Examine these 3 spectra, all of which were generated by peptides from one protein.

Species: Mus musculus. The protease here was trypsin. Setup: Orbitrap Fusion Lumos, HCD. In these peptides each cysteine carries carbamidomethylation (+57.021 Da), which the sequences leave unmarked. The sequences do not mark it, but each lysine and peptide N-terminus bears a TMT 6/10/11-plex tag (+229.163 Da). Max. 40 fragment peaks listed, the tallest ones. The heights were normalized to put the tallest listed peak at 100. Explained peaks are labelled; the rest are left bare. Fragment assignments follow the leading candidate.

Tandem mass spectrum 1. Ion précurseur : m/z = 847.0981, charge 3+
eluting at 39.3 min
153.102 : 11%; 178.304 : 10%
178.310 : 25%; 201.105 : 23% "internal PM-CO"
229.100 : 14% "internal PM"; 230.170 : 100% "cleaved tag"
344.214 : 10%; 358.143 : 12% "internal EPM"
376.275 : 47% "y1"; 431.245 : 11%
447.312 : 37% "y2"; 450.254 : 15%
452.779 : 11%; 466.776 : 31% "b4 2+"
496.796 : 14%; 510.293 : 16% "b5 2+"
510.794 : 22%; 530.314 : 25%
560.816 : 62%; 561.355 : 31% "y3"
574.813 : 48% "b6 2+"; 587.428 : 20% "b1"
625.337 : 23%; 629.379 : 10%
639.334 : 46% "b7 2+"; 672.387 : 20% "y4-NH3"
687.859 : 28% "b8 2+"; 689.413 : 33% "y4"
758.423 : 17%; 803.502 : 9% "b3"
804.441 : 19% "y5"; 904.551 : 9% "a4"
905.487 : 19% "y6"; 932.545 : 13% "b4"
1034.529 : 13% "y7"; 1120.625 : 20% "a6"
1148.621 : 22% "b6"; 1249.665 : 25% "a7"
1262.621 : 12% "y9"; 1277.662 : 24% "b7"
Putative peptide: KSEESEEPMETDQNAK, probability 0.99

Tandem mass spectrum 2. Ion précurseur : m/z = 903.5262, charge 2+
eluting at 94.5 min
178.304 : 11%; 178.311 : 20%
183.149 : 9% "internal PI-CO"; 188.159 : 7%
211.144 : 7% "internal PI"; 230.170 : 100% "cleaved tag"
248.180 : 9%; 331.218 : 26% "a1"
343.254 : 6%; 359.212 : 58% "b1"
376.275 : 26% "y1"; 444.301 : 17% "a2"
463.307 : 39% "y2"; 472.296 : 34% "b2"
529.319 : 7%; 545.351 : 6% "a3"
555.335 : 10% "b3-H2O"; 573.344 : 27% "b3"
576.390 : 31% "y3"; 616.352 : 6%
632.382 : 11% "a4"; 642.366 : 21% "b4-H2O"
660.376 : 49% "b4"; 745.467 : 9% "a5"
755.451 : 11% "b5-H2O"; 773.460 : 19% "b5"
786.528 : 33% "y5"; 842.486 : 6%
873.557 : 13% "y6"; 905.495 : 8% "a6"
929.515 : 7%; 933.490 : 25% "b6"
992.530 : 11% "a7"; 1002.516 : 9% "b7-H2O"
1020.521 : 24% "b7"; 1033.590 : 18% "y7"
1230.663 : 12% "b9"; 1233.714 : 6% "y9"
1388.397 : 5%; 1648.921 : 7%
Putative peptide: ELTSICSPIISK, probability 0.99

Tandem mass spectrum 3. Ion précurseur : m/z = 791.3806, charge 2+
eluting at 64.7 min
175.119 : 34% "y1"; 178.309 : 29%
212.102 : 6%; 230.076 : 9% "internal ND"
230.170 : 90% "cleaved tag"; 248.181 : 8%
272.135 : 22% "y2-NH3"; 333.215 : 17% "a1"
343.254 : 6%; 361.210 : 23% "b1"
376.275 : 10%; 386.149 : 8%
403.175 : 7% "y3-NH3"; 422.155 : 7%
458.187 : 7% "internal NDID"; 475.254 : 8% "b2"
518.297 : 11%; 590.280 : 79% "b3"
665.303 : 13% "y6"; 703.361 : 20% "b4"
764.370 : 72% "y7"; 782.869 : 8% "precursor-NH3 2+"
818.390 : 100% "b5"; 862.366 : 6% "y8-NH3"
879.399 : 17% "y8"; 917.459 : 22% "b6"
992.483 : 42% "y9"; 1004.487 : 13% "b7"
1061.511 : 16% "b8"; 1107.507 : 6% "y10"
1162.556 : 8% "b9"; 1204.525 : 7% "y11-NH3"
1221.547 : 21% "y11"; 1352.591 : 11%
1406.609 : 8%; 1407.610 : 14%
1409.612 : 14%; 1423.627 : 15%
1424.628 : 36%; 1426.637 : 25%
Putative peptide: MNDIDVSGTMNR, probability 0.99

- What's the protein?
  Heat shock 70 kDa protein 4 (Hspa4, Q61316).

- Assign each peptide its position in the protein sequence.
  MNDIDVSGTMNR (292-303), KSEESEEPMETDQNAK (502-517), ELTSICSPIISK (775-786).

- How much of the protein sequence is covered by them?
  They account for 40 of the protein's 841 residues (5%).